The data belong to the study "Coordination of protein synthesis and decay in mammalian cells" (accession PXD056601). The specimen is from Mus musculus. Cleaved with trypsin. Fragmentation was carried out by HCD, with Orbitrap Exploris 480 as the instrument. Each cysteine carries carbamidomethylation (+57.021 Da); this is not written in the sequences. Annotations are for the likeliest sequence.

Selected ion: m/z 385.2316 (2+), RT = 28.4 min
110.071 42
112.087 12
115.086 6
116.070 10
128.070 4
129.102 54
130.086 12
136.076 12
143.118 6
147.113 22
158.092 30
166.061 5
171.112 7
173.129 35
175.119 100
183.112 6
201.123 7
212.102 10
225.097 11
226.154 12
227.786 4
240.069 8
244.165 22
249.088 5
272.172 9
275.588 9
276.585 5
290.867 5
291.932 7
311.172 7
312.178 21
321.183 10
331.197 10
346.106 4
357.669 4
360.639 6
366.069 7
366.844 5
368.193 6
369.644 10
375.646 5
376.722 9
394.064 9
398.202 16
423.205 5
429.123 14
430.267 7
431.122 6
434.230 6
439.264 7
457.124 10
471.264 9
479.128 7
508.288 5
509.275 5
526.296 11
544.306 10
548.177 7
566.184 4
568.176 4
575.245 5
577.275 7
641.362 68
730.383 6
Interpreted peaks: 147.113 (y(1)); 244.165 (y(2)); 331.197 (y(3)); 430.267 (y(4)); 544.306 (y(5)); 641.362 (y(6)); 321.183 (y(6)²⁺); 226.154 (b(2)); 439.264 (b(4)); 526.296 (b(5)); 312.178 (b(6)²⁺); 129.102 (y(1)-H2O); 130.086 (y(1)-NH3); 508.288 (b(5)-H2O); 509.275 (b(5)-NH3); 376.722 (prec-NH3²⁺); 311.172 (internal PNV); 398.202 (internal PNVS)
Sequence: KPNVSPK
Posterior probability: 99%
Elemental formula: C34H60N10O10
Calculated monoisotopic mass: 768.4494 Da
Error: -1.0 ppm
Matched intensity: 38%
Cleavages seen: 6 of 6
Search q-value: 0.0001
Protein match: Cell growth-regulating nucleolar protein (Lyar, Q08288)
Species: Mus musculus
Order taken from the database: none